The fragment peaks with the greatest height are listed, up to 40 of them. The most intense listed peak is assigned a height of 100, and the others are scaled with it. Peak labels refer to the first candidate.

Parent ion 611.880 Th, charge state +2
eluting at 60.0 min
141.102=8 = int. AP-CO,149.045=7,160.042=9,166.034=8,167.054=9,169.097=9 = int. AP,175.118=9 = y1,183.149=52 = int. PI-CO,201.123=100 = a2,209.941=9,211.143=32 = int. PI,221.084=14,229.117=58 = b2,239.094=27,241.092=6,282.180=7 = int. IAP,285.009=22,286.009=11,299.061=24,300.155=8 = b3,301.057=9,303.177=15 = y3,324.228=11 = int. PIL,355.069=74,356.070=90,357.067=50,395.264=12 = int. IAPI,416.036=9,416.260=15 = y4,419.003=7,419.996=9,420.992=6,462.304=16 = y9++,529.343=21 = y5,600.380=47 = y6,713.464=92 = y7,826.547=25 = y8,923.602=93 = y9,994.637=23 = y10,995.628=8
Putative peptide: DIAPILALLGAR (0.99)
Modified residues: none | Calculated mass: 1221.7445 Da | Intensity explained: 62% | Bond coverage: 9 of 11 | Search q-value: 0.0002 | Order not shown by the fragments: D1-I2, G10-A11

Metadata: Protease used: trypsin. The mass spectrometer used for acquisition was Q Exactive HF.